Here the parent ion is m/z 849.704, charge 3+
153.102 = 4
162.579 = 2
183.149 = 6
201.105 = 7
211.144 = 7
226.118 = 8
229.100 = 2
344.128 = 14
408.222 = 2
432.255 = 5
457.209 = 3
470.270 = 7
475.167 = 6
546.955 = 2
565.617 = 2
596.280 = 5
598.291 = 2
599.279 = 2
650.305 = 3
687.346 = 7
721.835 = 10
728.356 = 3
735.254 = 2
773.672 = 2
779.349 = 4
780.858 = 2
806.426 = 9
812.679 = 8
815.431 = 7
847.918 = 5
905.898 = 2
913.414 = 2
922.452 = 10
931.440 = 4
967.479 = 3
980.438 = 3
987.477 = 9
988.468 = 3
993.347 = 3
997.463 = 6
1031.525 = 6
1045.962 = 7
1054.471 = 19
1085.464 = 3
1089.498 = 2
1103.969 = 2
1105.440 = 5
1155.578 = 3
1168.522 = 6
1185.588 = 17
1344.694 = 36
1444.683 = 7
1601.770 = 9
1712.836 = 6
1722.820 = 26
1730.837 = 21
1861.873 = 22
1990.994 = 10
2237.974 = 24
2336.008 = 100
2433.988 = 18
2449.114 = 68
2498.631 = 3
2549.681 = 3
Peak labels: 432.26 [y3 +REK]; 913.41 [y7]; 1085.46 [y9 +GD]; 721.84 [y12²⁺ +PFL]; 980.44 [y16²⁺]; 1045.96 [y17²⁺ +M]; 2433.99 [y20 +PMD]; 211.14 [b2 +IP]; 457.21 [b4 +MD]; 1105.44 [b9]; 687.35 [y6-H3PO4]; 815.43 [y7-H3PO4]; 408.22 [y7-H3PO4²⁺]; 987.48 [y9-H3PO4]; 1344.69 [y12-H3PO4]; 1601.77 [y14-H3PO4]; 1730.84 [y15-H3PO4]; 905.90 [y15-H2O²⁺]; 1861.87 [y16-H3PO4]; 931.44 [y16-H3PO4²⁺]; 1054.47 [y18-H3PO4²⁺]; 2336.01 [y20-H3PO4]; 1168.52 [y20-H3PO4²⁺]; 183.15 [a2]; 201.11 [internal PM-CO]; 229.10 [internal PM]; 344.13 [internal PMD]; 475.17 [internal PMDM]; 735.25 [internal PMDMME]
Best match: IPMDMMEQEPFLGDKAS[Phospho]DREK 99%
Molecular formula: C104H168N27O39PS3
Bond coverage: 8 of 20
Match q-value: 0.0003
Protein match: Anion exchange protein (slc4a4a, A0A6P6K565)
Protein positions: 1050-1070
Order taken from the database: M3-D4, M6-E9, P10-L12, G13-D14, K15-D18, R19-K21

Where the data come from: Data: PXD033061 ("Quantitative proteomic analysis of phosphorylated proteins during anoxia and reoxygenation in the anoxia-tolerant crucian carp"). The analysed material came from Carassius carassius. Recorded for this sample: material: brain; extract: phosphopeptides (TiO2 enrichment). The protease here was trypsin. The mass spectrometer was Q Exactive.